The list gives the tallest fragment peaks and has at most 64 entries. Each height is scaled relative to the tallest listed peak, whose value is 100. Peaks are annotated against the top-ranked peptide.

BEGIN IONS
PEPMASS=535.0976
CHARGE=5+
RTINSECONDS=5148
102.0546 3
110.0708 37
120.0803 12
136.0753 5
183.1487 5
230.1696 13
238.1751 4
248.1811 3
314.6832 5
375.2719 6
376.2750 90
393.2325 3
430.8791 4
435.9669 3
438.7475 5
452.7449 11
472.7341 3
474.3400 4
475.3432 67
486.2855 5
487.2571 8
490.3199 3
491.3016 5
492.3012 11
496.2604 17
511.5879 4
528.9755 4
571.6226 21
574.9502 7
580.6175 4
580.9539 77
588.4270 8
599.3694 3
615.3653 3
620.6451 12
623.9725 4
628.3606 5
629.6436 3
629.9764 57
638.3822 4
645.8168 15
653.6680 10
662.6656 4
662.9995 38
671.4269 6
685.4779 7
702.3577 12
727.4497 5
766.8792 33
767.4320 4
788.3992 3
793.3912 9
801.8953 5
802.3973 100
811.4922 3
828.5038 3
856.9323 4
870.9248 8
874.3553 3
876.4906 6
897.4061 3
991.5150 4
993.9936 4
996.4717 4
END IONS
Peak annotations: 376.2750 (y1 +K(tmt)), 475.3432 (y2 +V), 238.1751 (y2^2), 588.4270 (y3 +L), 685.4779 (y4 +P), 638.3822 (b4), 452.7449 (b6^2 +EH), 991.5150 (b7 +S), 496.2604 (b7^2), 645.8168 (b10^2 +PSD), 430.8791 (b10^3), 702.3577 (b11^2 +L), 766.8792 (b12^2 +E), 511.5879 (b12^3), 802.3973 (b13^2 +A), 870.9248 (b14^2 +H), 580.9539 (b14^3), 629.9764 (b15^3 +F), 993.9936 (b16^2 +V), 662.9995 (b16^3), 487.2571 (b7-18^2), 793.3912 (b13-18^2), 102.0546 (immonium E), 110.0708 (immonium H), 120.0803 (immonium F), 230.1696 (intact tag)
ID: (tmt)-AISHEHSPSDLEAHFVPLVK(tmt), high
Theoretical neutral mass: 2670.4535 Da | Bonds covered: 13 of 19 | Protein: Protein phosphatase 2 scaffold subunit Aalpha (PPP2R1A, A0ABI8AHM3) | Protein's organism: Felis catus | Precursor neutral mass: 2670.452 Da

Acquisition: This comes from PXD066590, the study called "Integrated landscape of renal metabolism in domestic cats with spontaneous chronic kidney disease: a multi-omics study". The sample was taken from Felis catus. Sample details: material: kidney cortex. Protease: trypsin. The instrument used was Orbitrap Fusion Lumos.